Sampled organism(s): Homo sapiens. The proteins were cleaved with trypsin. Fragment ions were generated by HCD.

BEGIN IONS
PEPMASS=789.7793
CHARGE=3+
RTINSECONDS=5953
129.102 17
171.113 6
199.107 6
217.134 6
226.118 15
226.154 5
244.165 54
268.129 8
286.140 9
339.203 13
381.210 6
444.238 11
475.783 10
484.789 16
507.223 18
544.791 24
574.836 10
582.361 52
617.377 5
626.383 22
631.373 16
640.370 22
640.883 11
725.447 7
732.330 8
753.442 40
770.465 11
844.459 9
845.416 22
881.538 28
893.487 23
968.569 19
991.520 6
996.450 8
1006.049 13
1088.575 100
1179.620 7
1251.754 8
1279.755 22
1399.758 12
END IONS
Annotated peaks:
129.102	y1-H2O+
171.113	int(PT-CO)
199.107	int(PT)
226.118	int(PQ)
226.154	y2-H2O+
244.165	y2+
268.129	int(SPT-H2O)
286.140	int(SPT)
339.203	int(PQI)
444.238	b4+
475.783	b9-H2O++
484.789	b9++
507.223	int(PFFD)
544.791	y9++
574.836	b11-H2O++
582.361	y5+
631.373	b12-H2O++
725.447	a7+
732.330	int(PFFDPQ)
753.442	b7+
844.459	y7+
881.538	b8+
893.487	b16++
968.569	b9+
991.520	y8+
1006.049	b18++
1088.575	y9+
1251.754	a12+
1279.755	b12+
1399.758	y12+
Possible peptides:
1) GRVMPVLKSPTIPFFDPQIPK, probability 0.99
Precursor mass error: -1.0 ppm | Intensity explained: 83% | Cleavages seen: 10 of 20 | Protein: Beta-casein (CSN2, P05814) | Location: 112-132 | Observed mass: 2366.316 Da | Order not fixed by the main ion series: G1-M4, P5-L7, P10-I12, F15-D16, P17-Q18, P20-K21